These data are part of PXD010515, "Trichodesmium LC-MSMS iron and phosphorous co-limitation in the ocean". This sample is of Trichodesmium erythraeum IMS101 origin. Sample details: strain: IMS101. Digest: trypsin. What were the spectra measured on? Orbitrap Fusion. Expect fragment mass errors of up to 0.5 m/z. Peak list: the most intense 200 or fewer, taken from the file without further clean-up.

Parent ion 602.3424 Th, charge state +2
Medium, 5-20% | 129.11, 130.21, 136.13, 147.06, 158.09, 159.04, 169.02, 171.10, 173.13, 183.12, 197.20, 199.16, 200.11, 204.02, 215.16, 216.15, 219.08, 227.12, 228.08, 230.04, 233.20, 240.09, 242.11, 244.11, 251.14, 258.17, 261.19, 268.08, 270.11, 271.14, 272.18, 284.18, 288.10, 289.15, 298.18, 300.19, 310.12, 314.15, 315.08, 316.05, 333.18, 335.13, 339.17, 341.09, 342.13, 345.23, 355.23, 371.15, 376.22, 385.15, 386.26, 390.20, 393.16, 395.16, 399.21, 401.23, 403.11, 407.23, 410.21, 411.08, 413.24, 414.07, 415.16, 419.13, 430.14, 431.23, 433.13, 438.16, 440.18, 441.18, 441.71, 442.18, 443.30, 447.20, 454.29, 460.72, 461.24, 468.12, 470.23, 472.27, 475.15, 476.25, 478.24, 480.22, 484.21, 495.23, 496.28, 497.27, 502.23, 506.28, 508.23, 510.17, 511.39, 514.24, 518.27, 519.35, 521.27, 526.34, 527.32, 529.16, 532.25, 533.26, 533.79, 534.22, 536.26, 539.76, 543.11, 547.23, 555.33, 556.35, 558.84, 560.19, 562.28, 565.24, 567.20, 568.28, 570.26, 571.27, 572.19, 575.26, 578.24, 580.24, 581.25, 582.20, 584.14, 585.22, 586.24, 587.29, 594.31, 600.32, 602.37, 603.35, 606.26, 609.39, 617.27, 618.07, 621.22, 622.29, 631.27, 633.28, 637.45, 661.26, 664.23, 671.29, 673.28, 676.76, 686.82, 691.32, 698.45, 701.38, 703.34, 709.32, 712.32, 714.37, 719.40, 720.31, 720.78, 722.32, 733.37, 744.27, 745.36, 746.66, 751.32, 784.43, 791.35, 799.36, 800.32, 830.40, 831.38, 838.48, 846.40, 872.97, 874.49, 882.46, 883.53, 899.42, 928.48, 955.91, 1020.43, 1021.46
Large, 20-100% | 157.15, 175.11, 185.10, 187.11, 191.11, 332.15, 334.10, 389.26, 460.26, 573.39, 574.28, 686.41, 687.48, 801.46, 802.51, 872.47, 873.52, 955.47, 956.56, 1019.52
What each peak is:
175.11  y1
288.10  y2
389.26  y3
460.26  y4
573.39  y5
686.41  y6
801.46  y7
401.23  y7^2
872.47  y8
1019.52  y9
185.10  b2
332.15  b3
403.11  b4
518.27  b5
631.27  b6
271.14  y2-NH3
555.33  y5-H2O
784.43  y7-NH3
314.15  b3-H2O
385.15  b4-H2O
157.15  a2
390.20  y3 isotope
574.28  y5 isotope
802.51  y7 isotope
1020.43  y9 isotope
Call: AIM[Oxidation]ADIIATLR
Certainty: 99%
Alternatives: nothing close
Mass error: +0.8 ppm; Matched intensity: 32%; Backbone bonds with an ion: 9 of 10; Protein: Aminotransferase (Tery_3688, Q10YC5); Position in protein: 21-31; Protein's organism: Trichodesmium erythraeum